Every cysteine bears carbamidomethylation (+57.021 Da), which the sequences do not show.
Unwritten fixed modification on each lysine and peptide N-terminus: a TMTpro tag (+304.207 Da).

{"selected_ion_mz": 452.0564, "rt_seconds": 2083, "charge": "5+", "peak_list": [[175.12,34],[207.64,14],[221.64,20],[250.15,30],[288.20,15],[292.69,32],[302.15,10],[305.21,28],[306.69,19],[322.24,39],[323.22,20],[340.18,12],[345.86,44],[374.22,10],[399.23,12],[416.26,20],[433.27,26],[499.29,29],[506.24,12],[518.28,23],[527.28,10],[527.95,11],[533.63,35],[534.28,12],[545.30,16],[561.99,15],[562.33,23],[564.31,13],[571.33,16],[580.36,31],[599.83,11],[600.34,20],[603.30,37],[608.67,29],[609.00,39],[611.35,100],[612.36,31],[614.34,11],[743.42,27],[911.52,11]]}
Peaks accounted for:
ion	m/z
y1	175.12
y2	288.20
y3	416.26
y4	545.30
y8	911.52
y11^2+	611.35
y16^3+	608.67
b1	433.27
b6^2+	518.28
b6^3+	345.86
b12^3+	533.63
b13^3+	571.33
b14^3+	614.34
y3-NH3	399.23
internal HRPD	506.24
whole tag	305.21
y16^3+ iso1	609.00
Suggested sequence: QPHRPDPGRPVGLEQLR, 0.99
Modified residues: only the fixed ones
Precursor mass error: -5.1 ppm
Matched intensity: 50%
Bonds covered: 8 of 16
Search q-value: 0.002
From protein: Acireductone dioxygenase (ADI1, Q9BV57)
Position in protein: 16-32
Precursor neutral mass: 2255.246 Da
Order not fixed by the main ion series: P2-D6, P7-R9, P10-G12

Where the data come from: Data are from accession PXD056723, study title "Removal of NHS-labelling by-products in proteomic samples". The study's record names Homo sapiens and Bos taurus. The sample: strain: Expi293; material: cell line tryptic peptides; treatment: Tris quench. Digestion of the proteins employed trypsin. MS instrument: Orbitrap Ascend | fragmentation: HCD.